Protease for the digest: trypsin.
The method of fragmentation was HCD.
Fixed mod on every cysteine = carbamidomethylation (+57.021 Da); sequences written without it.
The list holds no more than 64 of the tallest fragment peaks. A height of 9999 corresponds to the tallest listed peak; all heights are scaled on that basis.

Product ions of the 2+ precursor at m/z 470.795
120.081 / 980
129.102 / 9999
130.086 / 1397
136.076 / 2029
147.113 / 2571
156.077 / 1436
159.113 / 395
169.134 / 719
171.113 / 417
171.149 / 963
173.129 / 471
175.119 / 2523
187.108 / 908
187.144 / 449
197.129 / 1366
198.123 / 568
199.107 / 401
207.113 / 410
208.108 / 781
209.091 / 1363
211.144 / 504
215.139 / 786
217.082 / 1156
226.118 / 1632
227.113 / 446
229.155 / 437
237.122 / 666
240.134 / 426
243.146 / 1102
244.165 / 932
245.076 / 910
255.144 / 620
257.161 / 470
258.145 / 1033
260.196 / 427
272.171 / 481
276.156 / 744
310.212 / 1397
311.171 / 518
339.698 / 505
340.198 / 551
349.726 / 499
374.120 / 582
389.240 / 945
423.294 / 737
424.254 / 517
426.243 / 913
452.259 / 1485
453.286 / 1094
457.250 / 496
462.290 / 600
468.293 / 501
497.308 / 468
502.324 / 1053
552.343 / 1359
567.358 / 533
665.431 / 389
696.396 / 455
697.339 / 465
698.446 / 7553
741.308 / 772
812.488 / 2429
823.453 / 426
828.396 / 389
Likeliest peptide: KNPVLLEK 0.99
Modifications: none
Elemental formula: C43H77N11O12
Explained intensity: 52%
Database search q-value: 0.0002
Precursor neutral mass: 939.575 Da
Ions assigned:
120.081 / 980 n/a
129.102 / 9999 y1-18
130.086 / 1397 y1-17
136.076 / 2029 n/a
147.113 / 2571 y1
156.077 / 1436 n/a
159.113 / 395 n/a
169.134 / 719 n/a
171.113 / 417 n/a
171.149 / 963 n/a
173.129 / 471 n/a
175.119 / 2523 n/a
187.108 / 908 n/a
187.144 / 449 n/a
197.129 / 1366 n/a
198.123 / 568 n/a
199.107 / 401 n/a
207.113 / 410 n/a
208.108 / 781 n/a
209.091 / 1363 n/a
211.144 / 504 n/a
215.139 / 786 n/a
217.082 / 1156 n/a
226.118 / 1632 b2-17
227.113 / 446 n/a
229.155 / 437 n/a
237.122 / 666 n/a
240.134 / 426 n/a
243.146 / 1102 b2
244.165 / 932 n/a
245.076 / 910 n/a
255.144 / 620 n/a
257.161 / 470 n/a
258.145 / 1033 y2-18
260.196 / 427 n/a
272.171 / 481 n/a
276.156 / 744 y2
310.212 / 1397 int. PVL
311.171 / 518 int. NPV
339.698 / 505 n/a
340.198 / 551 b3
349.726 / 499 y6^2
374.120 / 582 n/a
389.240 / 945 y3
423.294 / 737 int. PVLL
424.254 / 517 int. NPVL
426.243 / 913 n/a
452.259 / 1485 n/a
453.286 / 1094 n/a
457.250 / 496 n/a
462.290 / 600 n/a
468.293 / 501 n/a
497.308 / 468 n/a
502.324 / 1053 y4
552.343 / 1359 int. PVLLE
567.358 / 533 n/a
665.431 / 389 b6
696.396 / 455 n/a
697.339 / 465 n/a
698.446 / 7553 y6
741.308 / 772 n/a
812.488 / 2429 y7
823.453 / 426 n/a
828.396 / 389 n/a